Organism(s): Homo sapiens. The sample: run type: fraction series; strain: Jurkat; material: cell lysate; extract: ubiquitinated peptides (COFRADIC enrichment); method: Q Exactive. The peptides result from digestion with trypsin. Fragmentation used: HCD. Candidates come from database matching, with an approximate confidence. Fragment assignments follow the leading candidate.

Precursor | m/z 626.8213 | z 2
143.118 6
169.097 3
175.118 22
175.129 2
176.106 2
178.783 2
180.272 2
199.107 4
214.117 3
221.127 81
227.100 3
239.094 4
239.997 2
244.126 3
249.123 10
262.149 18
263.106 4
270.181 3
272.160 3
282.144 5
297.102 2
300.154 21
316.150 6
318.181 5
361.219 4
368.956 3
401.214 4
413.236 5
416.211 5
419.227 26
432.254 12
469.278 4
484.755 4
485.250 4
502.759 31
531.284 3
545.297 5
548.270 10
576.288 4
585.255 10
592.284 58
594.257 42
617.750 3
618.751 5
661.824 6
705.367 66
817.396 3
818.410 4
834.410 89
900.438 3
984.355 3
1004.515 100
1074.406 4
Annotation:
| m/z | ion |
|---|---|
| 1004.52 | y8 |
| 834.41 | y7 |
| 221.13 | a2 |
| 705.37 | y6 |
| 592.28 | y5 |
| 502.76 | y8++ |
| 419.23 | b3 |
| 175.12 | y1 |
| 300.15 | int. K(ac)E |
| 262.15 | y2 |
| 432.25 | y4 |
| 548.27 | b4 |
| 249.12 | b2 |
| 143.12 | imm K(ac) |
| 282.14 | int. K(ac)E-H2O |
| 413.24 | int. K(ac)EI |
| 318.18 | int. FK(ac) |
| 361.22 | y3 |
| 401.21 | b3-H2O |
| 272.16 | int. K(ac)E-CO |
ID: TFK(ac)EIC(cam)AVSR (secure)
Modified residues: acetylation on K3 and carbamidomethylation on C6 | Calculated mass: 1251.6282 Da | Precursor mass error: -0.1 ppm | Explained intensity: 78% | Taxon: Homo sapiens | Observed mass: 1251.628 Da | Stretches of unproven order: T1-F2